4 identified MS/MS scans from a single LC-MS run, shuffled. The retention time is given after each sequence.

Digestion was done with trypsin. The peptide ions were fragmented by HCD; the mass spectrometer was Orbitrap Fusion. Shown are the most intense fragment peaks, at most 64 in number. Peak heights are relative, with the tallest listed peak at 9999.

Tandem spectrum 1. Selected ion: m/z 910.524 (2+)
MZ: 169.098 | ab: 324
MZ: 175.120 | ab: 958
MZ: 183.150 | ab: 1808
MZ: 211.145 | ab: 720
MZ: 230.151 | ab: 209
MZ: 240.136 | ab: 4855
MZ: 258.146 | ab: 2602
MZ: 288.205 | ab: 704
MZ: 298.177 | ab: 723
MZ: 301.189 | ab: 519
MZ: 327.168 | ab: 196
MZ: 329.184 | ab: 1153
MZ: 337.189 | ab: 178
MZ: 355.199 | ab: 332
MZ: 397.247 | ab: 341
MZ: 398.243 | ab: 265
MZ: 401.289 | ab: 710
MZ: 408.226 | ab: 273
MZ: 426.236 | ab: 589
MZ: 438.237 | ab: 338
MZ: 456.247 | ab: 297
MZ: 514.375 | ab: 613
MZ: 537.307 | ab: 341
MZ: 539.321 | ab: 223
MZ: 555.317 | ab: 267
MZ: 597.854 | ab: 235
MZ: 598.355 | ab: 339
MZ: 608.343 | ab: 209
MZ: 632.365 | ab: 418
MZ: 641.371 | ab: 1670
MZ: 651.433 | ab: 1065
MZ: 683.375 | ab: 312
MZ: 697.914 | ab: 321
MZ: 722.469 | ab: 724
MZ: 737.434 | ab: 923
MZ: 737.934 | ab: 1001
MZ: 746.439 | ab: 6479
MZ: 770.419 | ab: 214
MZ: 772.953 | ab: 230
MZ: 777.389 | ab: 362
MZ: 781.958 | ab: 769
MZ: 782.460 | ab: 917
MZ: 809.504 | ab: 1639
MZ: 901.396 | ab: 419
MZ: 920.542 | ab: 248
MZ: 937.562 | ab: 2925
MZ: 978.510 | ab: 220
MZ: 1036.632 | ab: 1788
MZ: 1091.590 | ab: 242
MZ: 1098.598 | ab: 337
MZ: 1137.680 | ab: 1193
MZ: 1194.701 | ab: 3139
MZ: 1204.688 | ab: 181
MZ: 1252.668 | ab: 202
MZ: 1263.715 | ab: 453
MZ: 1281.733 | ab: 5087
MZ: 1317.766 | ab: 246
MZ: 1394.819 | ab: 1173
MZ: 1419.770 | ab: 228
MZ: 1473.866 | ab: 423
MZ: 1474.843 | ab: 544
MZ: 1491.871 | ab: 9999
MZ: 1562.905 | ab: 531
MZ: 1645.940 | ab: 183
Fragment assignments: 169.10 [internal-AP]; 175.12 [y1]; 183.15 [internal-PI-CO]; 211.15 [internal-PI]; 230.15 [a3]; 240.14 [b3-H2O]; 258.15 [b3]; 288.21 [y2]; 298.18 [internal-PIS]; 301.19 [a4]; 329.18 [b4]; 355.20 [internal-PISG]; 398.24 [a5]; 401.29 [y3]; 408.23 [b5-H2O]; 426.24 [b5]; 456.25 [internal-PISGT]; 514.38 [y4]; 539.32 [b6]; 555.32 [internal-PISGTV]; 597.85 [y11²⁺]; 598.36 [y11²⁺ isotope]; 608.34 [b7-H2O]; 632.37 [y12-H2O²⁺]; 641.37 [y12²⁺]; 651.43 [y5]; 683.38 [b8]; 697.91 [y13²⁺]; 722.47 [y6]; 737.43 [y14-H2O²⁺]; 737.93 [y14-H2O²⁺ isotope]; 746.44 [y14²⁺]; 772.95 [y15-H2O²⁺]; 781.96 [y15²⁺]; 782.46 [y15²⁺ isotope]; 809.50 [y7]; 920.54 [y8-NH3]; 937.56 [y8]; 1036.63 [y9]; 1137.68 [y10]; 1194.70 [y11]; 1263.72 [y12-H2O]; 1281.73 [y12]; 1394.82 [y13]; 1419.77 [b15]; 1473.87 [y14-H2O]; 1474.84 [y14-NH3]; 1491.87 [y14]; 1562.91 [y15]; 1645.94 [b17]
Interpretation: GSLAPISGTVQSAHLIIR (0.99)
RT (min): 57.5

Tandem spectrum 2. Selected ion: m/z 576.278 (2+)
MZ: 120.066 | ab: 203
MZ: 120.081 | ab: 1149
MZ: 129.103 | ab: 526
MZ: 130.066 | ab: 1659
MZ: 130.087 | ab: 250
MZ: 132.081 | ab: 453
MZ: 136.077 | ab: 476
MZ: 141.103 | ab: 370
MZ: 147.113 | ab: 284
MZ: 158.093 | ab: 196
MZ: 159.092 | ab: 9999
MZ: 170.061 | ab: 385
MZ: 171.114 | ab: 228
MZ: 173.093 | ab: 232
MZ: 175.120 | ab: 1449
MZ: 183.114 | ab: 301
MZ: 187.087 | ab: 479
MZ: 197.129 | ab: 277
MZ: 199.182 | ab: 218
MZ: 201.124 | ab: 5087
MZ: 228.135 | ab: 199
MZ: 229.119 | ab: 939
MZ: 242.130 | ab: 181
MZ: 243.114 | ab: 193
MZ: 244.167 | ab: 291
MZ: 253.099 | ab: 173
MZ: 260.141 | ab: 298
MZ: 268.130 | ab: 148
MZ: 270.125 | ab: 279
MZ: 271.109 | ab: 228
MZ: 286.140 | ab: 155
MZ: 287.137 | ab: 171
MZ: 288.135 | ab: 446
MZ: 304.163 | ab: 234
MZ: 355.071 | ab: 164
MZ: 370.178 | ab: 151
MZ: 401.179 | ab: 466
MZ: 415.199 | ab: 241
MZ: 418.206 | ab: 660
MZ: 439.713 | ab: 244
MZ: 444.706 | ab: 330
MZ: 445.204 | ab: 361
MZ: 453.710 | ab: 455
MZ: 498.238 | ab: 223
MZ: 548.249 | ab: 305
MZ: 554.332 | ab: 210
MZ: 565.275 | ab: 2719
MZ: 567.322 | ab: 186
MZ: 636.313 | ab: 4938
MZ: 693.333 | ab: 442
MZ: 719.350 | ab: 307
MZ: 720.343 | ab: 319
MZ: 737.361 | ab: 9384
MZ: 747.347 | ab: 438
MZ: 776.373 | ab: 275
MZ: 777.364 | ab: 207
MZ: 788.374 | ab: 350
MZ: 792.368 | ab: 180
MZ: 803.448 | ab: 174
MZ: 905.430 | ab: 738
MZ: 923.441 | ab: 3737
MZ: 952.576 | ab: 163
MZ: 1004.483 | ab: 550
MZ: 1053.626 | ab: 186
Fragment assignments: 120.08 [imm. F]; 158.09 [y1-NH3]; 159.09 [imm. W]; 173.09 [internal-TA]; 175.12 [y1]; 201.12 [a2]; 229.12 [b2]; 260.14 [internal-WT-CO]; 270.13 [internal-WT-H2O]; 287.14 [y2-NH3]; 288.14 [internal-WT]; 304.16 [y2]; 401.18 [y3-NH3]; 415.20 [b3]; 418.21 [y3]; 453.71 [y7-NH3²⁺]; 498.24 [b4-H2O]; 548.25 [y4-NH3]; 565.28 [y4]; 636.31 [y5]; 719.35 [y6-H2O]; 737.36 [y6]; 905.43 [y7-H2O]; 923.44 [y7]
Interpretation: DLWTAFNER (0.99)
RT (min): 60.5

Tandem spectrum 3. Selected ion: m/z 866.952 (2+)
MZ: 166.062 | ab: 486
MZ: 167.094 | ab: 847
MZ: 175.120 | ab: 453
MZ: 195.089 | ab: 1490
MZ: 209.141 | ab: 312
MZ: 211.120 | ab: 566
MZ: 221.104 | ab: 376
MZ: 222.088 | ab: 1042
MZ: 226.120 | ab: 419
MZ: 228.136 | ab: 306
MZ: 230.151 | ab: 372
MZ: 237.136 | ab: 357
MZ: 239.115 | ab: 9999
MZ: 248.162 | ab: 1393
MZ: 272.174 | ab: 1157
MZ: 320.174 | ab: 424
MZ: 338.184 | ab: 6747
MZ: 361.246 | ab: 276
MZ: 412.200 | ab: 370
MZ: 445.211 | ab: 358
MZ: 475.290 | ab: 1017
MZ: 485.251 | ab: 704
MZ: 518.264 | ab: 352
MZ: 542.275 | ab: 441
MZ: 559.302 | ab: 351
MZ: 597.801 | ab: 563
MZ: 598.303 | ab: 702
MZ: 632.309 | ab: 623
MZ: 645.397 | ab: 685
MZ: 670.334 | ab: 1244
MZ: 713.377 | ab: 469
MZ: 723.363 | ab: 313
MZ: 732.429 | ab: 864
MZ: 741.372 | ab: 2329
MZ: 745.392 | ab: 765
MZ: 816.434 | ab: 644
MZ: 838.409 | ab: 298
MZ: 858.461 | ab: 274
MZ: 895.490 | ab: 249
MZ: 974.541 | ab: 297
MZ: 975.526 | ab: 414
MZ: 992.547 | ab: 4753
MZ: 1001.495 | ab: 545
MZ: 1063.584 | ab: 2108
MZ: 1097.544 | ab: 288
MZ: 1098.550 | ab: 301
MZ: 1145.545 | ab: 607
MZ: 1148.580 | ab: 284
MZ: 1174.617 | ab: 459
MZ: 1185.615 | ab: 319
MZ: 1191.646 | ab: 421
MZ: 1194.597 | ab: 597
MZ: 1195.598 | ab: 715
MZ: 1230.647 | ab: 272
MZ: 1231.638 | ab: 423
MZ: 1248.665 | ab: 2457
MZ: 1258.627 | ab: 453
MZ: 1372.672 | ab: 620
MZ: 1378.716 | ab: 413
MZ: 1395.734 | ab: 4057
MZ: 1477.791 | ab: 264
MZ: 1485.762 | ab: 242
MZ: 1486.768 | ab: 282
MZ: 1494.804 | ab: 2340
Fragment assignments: 209.14 [internal-HV-CO]; 211.12 [a2]; 221.10 [b2-H2O]; 228.14 [internal-IN]; 230.15 [y2-H2O]; 237.14 [internal-HV]; 239.12 [b2]; 248.16 [y2]; 320.17 [b3-H2O]; 338.18 [b3]; 361.25 [y3]; 475.29 [y4]; 485.25 [b4]; 518.26 [internal-PYSGI]; 542.28 [b5]; 632.31 [internal-PYSGIN]; 645.40 [y6]; 670.33 [b6]; 713.38 [a7]; 723.36 [b7-H2O]; 732.43 [y7]; 741.37 [b7]; 816.43 [y15²⁺]; 895.49 [y8]; 974.54 [y9-H2O]; 975.53 [y9-NH3]; 992.55 [y9]; 1001.50 [b9]; 1063.58 [y10]; 1145.55 [b11]; 1174.62 [y11-NH3]; 1191.65 [y11]; 1230.65 [y12-H2O]; 1231.64 [y12-NH3]; 1248.67 [y12]; 1258.63 [b12]; 1372.67 [b13]; 1378.72 [y13-NH3]; 1395.73 [y13]; 1485.76 [b14]; 1486.77 [b14 isotope]; 1494.80 [y14]
Interpretation: THVFGQAPYSGINITK (0.99)
RT (min): 50.7

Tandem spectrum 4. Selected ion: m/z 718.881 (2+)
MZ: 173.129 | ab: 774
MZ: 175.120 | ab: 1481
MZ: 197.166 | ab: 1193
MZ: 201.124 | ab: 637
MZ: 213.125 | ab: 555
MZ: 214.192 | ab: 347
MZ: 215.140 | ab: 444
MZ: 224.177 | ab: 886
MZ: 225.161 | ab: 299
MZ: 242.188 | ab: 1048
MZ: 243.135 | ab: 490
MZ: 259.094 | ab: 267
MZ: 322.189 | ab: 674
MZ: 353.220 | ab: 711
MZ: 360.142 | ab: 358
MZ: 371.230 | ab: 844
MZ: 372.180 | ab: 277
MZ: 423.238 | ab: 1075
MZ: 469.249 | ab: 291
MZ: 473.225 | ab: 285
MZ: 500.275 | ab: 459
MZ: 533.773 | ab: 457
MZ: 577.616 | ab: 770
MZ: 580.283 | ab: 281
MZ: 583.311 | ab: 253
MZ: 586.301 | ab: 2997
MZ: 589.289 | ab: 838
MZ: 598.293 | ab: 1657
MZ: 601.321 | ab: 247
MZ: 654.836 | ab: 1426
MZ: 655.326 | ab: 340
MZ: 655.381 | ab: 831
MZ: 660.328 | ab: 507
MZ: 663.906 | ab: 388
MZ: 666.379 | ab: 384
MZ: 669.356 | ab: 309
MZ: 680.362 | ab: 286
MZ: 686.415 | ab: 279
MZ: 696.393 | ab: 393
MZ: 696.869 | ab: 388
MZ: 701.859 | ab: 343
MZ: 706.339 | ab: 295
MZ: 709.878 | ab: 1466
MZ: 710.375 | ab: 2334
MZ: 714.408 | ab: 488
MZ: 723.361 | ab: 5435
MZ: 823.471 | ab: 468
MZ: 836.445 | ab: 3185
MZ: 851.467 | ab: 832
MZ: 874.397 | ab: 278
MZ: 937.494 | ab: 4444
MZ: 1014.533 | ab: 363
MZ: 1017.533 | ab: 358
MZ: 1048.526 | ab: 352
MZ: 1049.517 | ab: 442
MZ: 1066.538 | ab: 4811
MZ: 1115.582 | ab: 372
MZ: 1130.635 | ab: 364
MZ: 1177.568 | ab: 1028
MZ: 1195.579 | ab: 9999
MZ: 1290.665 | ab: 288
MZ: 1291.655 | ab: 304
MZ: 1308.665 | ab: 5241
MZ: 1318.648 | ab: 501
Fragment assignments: 175.12 [y1]; 214.19 [a2]; 215.14 [internal-TL]; 224.18 [b2-H2O]; 225.16 [b2-NH3]; 242.19 [b2]; 243.14 [internal-LE]; 259.09 [internal-EE]; 322.19 [y2]; 353.22 [b3-H2O]; 360.14 [internal-EET]; 371.23 [b3]; 372.18 [internal-LEE]; 423.24 [y3]; 469.25 [y7²⁺]; 473.23 [internal-LEET]; 500.28 [b4]; 533.77 [y8²⁺]; 583.31 [b5-H2O]; 586.30 [y4]; 589.29 [y9-H2O²⁺]; 598.29 [y9²⁺]; 601.32 [b5]; 654.84 [y10²⁺]; 686.42 [a6]; 696.39 [b6-H2O]; 706.34 [y5-NH3]; 709.88 [precursor-H2O²⁺]; 710.38 [precursor-NH3²⁺]; 714.41 [b6]; 723.36 [y5]; 823.47 [a7]; 836.45 [y6]; 851.47 [b7]; 937.49 [y7]; 1014.53 [b8]; 1048.53 [y8-H2O]; 1049.52 [y8-NH3]; 1066.54 [y8]; 1115.58 [b9]; 1177.57 [y9-H2O]; 1195.58 [y9]; 1290.67 [y10-H2O]; 1308.67 [y10]
Interpretation: KLEETLHYTFR (0.99)
RT (min): 45.8